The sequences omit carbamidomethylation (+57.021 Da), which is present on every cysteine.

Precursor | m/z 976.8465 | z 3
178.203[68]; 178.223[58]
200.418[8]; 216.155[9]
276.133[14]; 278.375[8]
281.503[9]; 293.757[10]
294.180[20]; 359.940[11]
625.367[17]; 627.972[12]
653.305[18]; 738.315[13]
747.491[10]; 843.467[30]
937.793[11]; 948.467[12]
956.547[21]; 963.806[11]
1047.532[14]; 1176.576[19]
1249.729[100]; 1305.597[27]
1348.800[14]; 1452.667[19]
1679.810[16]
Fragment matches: y2+ +FK = 294.18 | y6+ = 747.49 | y10+ = 1249.73 | y10++ = 625.37 | y11+ +V = 1348.80 | b7+ = 738.32 | b9+ +PI = 948.47 | b10+ +V = 1047.53 | b11+ +E = 1176.58 | b12+ +E = 1305.60 | b12++ = 653.31 | b13+ +F = 1452.67 | b15+ +QV = 1679.81 | int FQ = 276.13
Plausible peptides:
- TSNNPHSPIVEEFQVPYNKLQVIFK 90%
Calculated monoisotopic mass: 2927.5181 Da | Error: -0.2 ppm | Intensity explained: 54% | Cleavages seen: 10 of 24 | Order not shown by the fragments: T1-S7, P8-I9, P16-K19, L20-I23, F24-K25

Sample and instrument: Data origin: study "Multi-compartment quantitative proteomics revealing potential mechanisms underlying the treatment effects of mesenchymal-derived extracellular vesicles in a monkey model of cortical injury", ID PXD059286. Sample organism: Macaca mulatta. Experimental condition: material: depleted plasma; health: cortical injury of primary motor cortex; time: 14 days after injury (before second infusion). Protease: trypsin. The spectra come from Orbitrap Fusion Lumos, and fragmentation was by HCD.